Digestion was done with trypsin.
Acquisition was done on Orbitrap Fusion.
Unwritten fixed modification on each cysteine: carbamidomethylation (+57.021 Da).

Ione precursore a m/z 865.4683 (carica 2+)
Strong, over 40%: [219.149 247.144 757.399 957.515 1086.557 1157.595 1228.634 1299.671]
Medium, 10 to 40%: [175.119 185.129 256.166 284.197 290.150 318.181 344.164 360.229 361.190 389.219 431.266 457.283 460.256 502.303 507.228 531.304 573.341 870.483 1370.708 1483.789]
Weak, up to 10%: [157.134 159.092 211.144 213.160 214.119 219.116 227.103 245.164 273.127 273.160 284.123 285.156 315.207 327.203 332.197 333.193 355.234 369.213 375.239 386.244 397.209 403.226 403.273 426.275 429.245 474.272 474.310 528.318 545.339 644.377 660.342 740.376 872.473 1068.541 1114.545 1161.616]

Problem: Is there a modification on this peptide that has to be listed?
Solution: The answer is no.

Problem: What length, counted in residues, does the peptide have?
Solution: Peptide length = 16 residues.

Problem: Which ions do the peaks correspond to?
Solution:
m/z 175.119: y1+ +R
m/z 531.304: y4+ +GIW
m/z 660.342: y5+ +E
m/z 757.399: y6+ +P
m/z 870.483: y7+ +L
m/z 957.515: y8+ +S
m/z 1086.557: y9+ +E
m/z 1157.595: y10+ +A
m/z 1228.634: y11+ +A
m/z 1299.671: y12+ +A
m/z 1370.708: y13+ +A
m/z 1483.789: y14+ +L
m/z 247.144: b2+ +FV
m/z 360.229: b3+ +L
m/z 431.266: b4+ +A
m/z 502.303: b5+ +A
m/z 573.341: b6+ +A
m/z 644.377: b7+ +A
m/z 740.376: y6-NH3+
m/z 1068.541: y9-H2O+
m/z 219.149: a2+
m/z 403.273: a4+
m/z 474.310: a5+
m/z 157.134: int LA-CO
m/z 185.129: int LA
m/z 211.144: int LP
m/z 213.160: int VL
m/z 214.119: int AAA
m/z 227.103: int PE
m/z 256.166: int LAA
m/z 284.123: int PEG
m/z 284.197: int VLA
m/z 285.156: int AAAA
m/z 327.203: int LAAA
m/z 355.234: int VLAA
m/z 397.209: int LPEG
m/z 159.092: W immonium

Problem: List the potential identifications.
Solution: {"FVLAAAAESLPEGIWR": 0.99}

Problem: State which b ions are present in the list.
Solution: b2, b3, b4, b5, b6 and b7.

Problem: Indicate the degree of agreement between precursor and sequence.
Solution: +1.2 ppm, based on a calculated m/z of 865.4672.

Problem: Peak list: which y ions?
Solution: y1, y4, y5, y6, y7, y8, y9, y10, y11, y12, y13 and y14.